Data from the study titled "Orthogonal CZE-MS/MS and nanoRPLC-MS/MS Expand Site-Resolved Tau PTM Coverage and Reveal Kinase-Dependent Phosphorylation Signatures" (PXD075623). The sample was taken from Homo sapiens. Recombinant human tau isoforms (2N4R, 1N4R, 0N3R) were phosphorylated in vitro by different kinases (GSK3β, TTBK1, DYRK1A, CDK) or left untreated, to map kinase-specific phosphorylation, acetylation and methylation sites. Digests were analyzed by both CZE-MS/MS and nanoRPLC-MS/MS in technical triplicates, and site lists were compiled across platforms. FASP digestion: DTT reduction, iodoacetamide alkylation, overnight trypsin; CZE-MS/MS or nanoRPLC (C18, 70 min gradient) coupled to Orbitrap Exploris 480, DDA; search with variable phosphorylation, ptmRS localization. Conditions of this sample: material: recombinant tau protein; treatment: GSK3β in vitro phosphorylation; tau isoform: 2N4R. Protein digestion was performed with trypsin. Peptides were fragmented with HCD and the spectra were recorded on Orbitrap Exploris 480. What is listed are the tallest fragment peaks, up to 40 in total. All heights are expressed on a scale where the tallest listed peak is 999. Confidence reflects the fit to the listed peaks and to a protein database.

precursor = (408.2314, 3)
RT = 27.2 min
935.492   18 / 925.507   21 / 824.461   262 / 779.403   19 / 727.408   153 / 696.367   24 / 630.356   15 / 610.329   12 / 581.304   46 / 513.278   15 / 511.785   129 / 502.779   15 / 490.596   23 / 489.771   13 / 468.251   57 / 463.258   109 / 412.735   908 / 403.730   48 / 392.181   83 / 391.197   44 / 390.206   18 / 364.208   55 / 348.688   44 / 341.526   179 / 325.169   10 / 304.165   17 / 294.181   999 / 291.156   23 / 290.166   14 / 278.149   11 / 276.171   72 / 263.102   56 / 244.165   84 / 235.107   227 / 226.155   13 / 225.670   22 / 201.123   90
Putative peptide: SLPTPPTREPK
Probability correct: 99%
Modified residues: none; Elemental formula: C54H91N15O17; Theoretical neutral mass: 1221.6717 Da; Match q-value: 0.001; Protein's organism: Homo sapiens; Cleavage: one end was not made by the enzyme
Ions assigned:
201.123 → b2
226.155 → y2-H2O
244.165 → y2
341.526 → y9³⁺
364.208 → y6²⁺
403.730 → y7-H2O²⁺
412.735 → y7²⁺
463.258 → y8²⁺
502.779 → y9-H2O²⁺
511.785 → y9²⁺
581.304 → int(PPTRE)
630.356 → y5
727.408 → y6
824.461 → y7
925.507 → y8